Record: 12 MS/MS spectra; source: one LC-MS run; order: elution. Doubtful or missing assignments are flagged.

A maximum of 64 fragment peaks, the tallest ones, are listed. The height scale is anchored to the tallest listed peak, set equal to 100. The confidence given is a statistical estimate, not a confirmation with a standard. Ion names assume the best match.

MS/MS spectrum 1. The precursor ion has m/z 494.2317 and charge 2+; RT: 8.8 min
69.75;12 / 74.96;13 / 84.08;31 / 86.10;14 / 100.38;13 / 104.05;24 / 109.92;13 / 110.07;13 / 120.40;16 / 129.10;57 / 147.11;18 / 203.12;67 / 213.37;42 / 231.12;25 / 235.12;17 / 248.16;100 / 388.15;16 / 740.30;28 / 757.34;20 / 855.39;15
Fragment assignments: {"y2": 248.16, "a2": 203.12, "y1-H2O": 129.10, "K-NH3 immonium": 84.08, "b7": 740.30, "b2": 231.12, "M immonium": 104.05, "y7": 757.34, "y1": 147.11, "H immonium": 110.07}
Candidate: MVEHGADTK [70%]

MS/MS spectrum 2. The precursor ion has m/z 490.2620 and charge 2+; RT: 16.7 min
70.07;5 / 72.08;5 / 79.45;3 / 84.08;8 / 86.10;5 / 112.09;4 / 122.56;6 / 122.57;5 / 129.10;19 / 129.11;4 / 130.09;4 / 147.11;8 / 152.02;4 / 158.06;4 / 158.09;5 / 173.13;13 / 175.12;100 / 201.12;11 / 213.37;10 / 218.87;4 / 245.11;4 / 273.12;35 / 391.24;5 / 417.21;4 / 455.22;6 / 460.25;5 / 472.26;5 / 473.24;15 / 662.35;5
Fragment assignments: no ion series assigned
Candidate: not identified

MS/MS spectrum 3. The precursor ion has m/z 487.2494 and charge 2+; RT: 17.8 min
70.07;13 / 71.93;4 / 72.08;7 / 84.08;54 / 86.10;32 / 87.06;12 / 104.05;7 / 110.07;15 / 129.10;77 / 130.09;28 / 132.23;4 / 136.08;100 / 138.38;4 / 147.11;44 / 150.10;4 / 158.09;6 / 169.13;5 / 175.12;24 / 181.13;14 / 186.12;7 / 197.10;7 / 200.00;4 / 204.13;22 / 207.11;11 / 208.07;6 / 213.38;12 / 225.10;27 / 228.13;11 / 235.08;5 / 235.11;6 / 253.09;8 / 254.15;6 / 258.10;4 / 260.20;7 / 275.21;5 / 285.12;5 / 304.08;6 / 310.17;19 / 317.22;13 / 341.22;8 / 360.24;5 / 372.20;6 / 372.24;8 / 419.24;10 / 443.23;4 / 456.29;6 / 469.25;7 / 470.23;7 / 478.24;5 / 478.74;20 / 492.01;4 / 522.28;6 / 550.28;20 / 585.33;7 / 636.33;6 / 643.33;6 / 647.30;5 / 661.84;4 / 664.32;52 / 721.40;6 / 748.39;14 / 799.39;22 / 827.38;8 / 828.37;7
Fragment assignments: {"Y immonium": 136.08, "y1-H2O": 129.10, "K-NH3 immonium": 84.08, "b5": 664.32, "y1": 147.11, "y1-NH3": 130.09, "a6": 799.39, "precursor-NH3^2": 478.74, "b4": 550.28, "y2": 310.17, "N immonium": 87.06, "b3": 419.24, "b6": 827.38, "M immonium": 104.05, "V immonium": 72.08, "a4": 522.28, "a5": 636.33, "b5-NH3": 647.30, "precursor-H2O^2": 478.24}
Candidate: RVYMNYK [50%]

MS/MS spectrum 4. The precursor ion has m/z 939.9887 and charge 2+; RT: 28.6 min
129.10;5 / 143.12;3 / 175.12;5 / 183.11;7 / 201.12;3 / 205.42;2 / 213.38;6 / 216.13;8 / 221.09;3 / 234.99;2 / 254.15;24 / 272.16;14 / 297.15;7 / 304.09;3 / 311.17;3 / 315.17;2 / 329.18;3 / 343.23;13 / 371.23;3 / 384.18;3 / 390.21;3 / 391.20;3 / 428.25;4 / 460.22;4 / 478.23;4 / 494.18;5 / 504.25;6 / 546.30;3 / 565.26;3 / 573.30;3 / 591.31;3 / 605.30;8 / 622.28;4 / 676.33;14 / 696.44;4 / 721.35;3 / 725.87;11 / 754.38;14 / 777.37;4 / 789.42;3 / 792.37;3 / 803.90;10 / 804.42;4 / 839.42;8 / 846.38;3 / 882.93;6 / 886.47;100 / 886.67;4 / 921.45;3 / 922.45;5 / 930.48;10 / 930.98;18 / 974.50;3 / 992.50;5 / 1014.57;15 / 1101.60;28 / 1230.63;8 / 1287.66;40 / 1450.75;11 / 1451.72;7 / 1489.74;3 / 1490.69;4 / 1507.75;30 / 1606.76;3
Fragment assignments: no ion series assigned
Candidate: not identified

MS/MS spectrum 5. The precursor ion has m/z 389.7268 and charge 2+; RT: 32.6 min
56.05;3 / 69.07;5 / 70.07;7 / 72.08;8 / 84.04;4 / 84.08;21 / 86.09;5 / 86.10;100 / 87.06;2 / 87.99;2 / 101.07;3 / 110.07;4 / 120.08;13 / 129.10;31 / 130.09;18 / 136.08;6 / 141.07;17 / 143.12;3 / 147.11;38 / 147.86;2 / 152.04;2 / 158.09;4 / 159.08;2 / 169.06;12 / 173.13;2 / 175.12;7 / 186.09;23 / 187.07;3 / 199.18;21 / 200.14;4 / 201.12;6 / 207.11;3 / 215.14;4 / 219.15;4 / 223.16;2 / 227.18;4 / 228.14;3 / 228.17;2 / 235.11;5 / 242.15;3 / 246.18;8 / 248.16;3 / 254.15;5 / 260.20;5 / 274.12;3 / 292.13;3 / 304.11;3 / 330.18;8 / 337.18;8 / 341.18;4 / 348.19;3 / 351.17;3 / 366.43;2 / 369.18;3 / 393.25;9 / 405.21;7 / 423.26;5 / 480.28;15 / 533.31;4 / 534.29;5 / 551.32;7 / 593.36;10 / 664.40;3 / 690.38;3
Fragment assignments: {"L/I immonium": 86.10, "y1": 147.11, "y1-H2O": 129.10, "b2": 186.09, "K-NH3 immonium": 84.08, "y1-NH3": 130.09, "y4": 480.28, "F immonium": 120.08, "b2-NH3": 169.06, "y5": 593.36, "y3": 393.25, "internal-LSF-H2O": 330.18, "y2": 246.18, "V immonium": 72.08, "internal-LS": 201.12, "internal-SF": 235.11, "a2": 158.09, "internal-NL-CO": 200.14, "internal-LSF": 348.19, "internal-NL": 228.14, "y6-NH3": 690.38, "internal-SF-CO": 207.11, "b4-NH3": 369.18, "N immonium": 87.06, "internal-LS-CO": 173.13, "y2-H2O": 228.17}
Candidate: ANLSFVK [90%]
Mods: none; Formula: C36H59N9O10; Intensity explained: 66%; Bonds covered: 5 of 6; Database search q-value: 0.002

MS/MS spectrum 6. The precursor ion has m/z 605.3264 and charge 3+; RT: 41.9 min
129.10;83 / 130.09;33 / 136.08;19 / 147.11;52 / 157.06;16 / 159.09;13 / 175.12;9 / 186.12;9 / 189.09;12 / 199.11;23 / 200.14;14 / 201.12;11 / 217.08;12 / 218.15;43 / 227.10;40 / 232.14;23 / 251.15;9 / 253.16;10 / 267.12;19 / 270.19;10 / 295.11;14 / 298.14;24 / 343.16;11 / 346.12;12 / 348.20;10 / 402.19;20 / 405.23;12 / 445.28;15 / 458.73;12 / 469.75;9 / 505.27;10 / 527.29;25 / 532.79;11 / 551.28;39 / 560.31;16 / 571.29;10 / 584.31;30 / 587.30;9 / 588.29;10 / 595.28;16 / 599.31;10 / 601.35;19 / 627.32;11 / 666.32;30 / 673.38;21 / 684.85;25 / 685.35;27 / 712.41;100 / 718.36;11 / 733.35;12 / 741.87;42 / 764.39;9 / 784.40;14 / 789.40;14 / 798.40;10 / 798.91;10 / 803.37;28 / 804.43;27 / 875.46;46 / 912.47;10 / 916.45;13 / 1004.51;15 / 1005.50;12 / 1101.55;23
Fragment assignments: no ion series assigned
Candidate: unknown

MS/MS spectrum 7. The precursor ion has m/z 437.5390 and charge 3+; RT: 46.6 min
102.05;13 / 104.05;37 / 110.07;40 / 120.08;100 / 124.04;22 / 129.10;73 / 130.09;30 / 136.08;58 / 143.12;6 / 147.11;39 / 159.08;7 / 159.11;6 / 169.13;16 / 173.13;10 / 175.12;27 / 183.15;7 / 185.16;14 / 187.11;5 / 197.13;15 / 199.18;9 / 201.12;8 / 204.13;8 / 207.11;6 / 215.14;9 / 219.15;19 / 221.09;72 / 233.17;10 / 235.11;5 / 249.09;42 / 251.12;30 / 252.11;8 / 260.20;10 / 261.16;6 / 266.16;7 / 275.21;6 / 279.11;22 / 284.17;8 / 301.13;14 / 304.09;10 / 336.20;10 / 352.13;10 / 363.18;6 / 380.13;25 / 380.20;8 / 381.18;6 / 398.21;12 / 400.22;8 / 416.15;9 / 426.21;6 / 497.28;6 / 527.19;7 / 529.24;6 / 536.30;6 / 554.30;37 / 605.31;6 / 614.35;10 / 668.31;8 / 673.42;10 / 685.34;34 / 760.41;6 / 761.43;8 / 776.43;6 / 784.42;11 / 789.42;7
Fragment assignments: no ion series assigned
Candidate: no reliable match

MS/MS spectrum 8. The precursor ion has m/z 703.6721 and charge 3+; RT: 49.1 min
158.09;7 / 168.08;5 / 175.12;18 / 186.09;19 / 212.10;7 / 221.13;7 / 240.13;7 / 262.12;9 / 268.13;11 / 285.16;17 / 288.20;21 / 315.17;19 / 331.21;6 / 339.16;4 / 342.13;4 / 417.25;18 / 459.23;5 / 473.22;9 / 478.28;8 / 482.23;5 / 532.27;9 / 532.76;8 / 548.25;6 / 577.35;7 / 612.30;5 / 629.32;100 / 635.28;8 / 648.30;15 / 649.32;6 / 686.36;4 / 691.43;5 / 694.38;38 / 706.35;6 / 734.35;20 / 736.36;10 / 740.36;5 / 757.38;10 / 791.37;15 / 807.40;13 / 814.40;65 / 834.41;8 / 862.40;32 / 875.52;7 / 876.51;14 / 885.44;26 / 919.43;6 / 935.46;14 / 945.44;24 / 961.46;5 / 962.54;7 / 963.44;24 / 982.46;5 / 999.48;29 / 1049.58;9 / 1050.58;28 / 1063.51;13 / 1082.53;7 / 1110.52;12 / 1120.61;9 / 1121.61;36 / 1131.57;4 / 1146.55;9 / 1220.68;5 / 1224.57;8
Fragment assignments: no ion series assigned
Candidate: unknown
Some peaks fit a peptide that may have been co-isolated: QGVASSGQIVFGVR, charge 2, m/z 702.88; its peaks: y1 175.12, b2 186.09, b3 285.16, y3 331.21, y4 478.28, y5 577.35, y8 875.52, y9 962.54, y10 1049.58, y11 1120.61

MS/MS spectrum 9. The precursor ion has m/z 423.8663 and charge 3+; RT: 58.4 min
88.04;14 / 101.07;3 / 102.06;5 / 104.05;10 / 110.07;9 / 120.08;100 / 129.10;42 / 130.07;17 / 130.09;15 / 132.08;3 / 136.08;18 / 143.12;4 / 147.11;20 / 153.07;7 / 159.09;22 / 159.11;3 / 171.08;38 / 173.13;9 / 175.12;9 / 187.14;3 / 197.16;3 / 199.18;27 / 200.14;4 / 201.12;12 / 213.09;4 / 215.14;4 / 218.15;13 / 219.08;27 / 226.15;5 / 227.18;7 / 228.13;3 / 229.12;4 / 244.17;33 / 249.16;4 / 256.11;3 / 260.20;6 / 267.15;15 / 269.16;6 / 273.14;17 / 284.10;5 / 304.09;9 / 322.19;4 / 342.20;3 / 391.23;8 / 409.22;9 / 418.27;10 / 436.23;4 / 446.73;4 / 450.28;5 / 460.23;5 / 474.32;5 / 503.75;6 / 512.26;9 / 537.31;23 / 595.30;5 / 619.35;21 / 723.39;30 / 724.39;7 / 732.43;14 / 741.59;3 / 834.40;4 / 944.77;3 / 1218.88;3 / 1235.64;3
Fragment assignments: {"F immonium": 120.08, "y1-H2O": 129.10, "y5": 723.39, "a2": 219.08, "y4": 537.31, "W immonium": 159.09, "y1": 147.11, "y1-NH3": 130.09, "a1": 88.04, "M immonium": 104.05, "y7^2": 512.26, "y7-NH3^2": 503.75, "y4^2": 269.16, "y3": 450.28, "y6-NH3^2": 446.73}
Candidate: DMNWWSFRK [90%]
Mods: none; Formula: C59H80N16O14S; Intensity explained: 44%; Bonds covered: 5 of 8; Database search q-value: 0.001

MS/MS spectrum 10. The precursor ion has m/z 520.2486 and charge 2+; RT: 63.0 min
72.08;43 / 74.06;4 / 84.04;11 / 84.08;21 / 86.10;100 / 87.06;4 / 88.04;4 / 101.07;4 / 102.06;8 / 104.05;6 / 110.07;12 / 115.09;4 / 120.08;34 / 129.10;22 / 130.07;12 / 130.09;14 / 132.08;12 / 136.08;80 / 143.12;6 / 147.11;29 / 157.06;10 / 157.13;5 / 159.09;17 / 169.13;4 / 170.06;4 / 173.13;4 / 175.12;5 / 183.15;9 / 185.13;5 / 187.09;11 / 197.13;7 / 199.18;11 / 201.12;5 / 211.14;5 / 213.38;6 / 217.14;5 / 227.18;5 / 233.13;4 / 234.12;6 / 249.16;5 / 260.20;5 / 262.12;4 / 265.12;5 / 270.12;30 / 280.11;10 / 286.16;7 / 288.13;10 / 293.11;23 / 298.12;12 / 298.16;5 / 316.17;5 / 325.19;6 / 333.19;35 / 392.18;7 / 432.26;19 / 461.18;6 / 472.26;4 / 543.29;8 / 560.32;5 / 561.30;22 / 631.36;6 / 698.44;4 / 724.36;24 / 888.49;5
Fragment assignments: {"Y immonium": 136.08, "V immonium": 72.08, "y2": 333.19, "y1": 147.11, "y5": 724.36, "internal-YE": 293.11, "y1-H2O": 129.10, "y4": 561.30, "K-NH3 immonium": 84.08, "y3": 432.26, "W immonium": 159.09, "y1-NH3": 130.09, "b2-H2O": 298.12, "E-H2O immonium": 84.04, "a2": 288.13, "y4-H2O": 543.29, "a1": 102.06, "internal-YEV": 392.18, "internal-VW": 286.16, "b3-H2O": 461.18, "internal-YE-CO": 265.12, "y2-NH3": 316.17}
Candidate: EWYEVWK [95%]
Mods: none; Formula: C52H66N10O13; Intensity explained: 52%; Bonds covered: 5 of 6; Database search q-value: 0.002

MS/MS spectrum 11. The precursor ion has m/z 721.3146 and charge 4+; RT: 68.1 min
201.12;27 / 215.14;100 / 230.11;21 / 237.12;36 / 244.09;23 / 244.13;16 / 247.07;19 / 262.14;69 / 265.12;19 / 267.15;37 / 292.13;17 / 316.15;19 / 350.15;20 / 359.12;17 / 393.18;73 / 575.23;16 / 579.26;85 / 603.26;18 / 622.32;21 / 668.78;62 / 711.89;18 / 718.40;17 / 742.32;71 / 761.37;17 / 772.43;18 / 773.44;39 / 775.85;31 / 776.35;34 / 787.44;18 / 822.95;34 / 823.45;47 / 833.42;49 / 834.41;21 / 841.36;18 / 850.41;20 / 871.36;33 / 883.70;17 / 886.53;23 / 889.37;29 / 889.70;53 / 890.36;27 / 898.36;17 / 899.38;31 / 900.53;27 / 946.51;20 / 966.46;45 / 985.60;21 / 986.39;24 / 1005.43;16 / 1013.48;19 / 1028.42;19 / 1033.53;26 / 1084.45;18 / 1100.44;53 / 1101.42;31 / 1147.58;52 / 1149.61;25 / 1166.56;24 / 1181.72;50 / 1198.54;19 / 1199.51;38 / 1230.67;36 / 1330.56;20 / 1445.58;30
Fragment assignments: {"b2": 215.14, "y4": 579.26, "y3": 393.18, "y5": 742.32, "y2": 262.14, "y6": 871.36, "y7": 986.39, "y2-H2O": 244.13}
Candidate: TIMDEEKTFFAHEM[Oxidation]VADEYWMDK [70%]; alternatively TIM[Oxidation]DEEKTFFAHEMVADEYWMDK [20%]
Too few site-determining ions to place the modification firmly.

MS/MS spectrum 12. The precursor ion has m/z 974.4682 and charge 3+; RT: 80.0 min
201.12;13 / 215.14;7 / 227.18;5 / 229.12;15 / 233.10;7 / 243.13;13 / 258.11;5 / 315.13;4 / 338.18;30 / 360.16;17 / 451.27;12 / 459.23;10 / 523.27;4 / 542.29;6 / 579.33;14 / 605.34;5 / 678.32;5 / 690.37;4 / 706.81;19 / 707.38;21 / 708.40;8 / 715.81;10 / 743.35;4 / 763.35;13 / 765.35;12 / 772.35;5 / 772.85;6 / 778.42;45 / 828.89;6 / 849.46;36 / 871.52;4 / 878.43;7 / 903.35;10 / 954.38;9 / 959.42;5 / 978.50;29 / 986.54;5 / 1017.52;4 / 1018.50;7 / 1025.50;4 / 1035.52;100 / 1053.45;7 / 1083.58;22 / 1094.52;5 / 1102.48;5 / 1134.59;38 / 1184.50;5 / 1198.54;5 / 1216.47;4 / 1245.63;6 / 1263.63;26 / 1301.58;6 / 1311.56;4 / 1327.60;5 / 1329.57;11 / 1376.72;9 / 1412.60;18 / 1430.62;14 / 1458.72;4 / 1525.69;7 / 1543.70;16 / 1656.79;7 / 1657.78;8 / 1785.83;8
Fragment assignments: no ion series assigned
Candidate: unidentified

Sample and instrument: Origin (species): Maribacter sp. MAR_2009_72. Conditions of this sample: strain: MAR_2009_72 (DSM 29384); material: cells; medium: HaHa_100V with 0.3 g/L casamino acids; treatment: galactose; dose: 2 g/L; time: harvest at OD600 0.25. The digest was prepared with trypsin. Peptides were fragmented with HCD and the spectra were recorded on Q Exactive HF.